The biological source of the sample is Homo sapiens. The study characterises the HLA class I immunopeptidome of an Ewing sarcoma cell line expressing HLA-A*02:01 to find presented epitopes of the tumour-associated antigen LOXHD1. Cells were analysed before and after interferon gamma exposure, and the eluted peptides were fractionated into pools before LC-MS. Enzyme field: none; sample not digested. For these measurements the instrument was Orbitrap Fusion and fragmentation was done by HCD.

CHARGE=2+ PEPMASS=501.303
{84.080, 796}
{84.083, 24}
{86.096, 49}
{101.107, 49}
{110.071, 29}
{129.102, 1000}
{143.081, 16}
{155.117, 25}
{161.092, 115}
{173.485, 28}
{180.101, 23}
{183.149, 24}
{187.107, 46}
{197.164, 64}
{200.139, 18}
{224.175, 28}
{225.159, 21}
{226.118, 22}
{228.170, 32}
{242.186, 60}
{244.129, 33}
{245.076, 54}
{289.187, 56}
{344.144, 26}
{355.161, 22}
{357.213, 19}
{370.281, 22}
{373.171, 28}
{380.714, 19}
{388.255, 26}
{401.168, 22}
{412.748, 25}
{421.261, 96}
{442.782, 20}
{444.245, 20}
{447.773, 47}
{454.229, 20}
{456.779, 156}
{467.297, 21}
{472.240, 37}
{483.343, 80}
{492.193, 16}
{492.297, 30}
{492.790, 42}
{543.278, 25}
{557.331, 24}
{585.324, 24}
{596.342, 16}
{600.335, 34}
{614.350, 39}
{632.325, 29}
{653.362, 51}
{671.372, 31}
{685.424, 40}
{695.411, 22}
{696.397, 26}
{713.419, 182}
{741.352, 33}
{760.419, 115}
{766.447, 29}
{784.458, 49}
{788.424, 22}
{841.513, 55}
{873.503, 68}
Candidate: KLKDEVKAA
Conf.: 99%
Modified residues: none; Monoisotopic mass: 1000.5917 Da; Explained intensity: 56%; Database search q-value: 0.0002; From protein: RNA-binding protein 26 (RBM26, Q5T8P6); Residues: 786-794; Species: Homo sapiens
Fragment matches: 161.092: y2, 289.187: y3, 388.255: y4, 632.325: y6, 760.419: y7, 380.714: y7++, 873.503: y8, 242.186: b2, 370.281: b3, 614.350: b5, 713.419: b6, 357.213: b6++, 841.513: b7, 421.261: b7++, 456.779: b8++, 143.081: y2-H2O, 224.175: b2-H2O, 225.159: b2-NH3, 467.297: b4-H2O, 596.342: b5-H2O, 695.411: b6-H2O, 696.397: b6-NH3, 412.748: b7-NH3++, 447.773: b8-H2O++, 101.107: a1, 685.424: a6, 492.297: precursor-H2O++, 492.790: precursor-NH3++, 344.144: DEV internal, 355.161: KDE-H2O internal, 373.171: KDE internal, 472.240: KDEV internal, 84.080: imm. K-NH3, 86.096: imm. L/I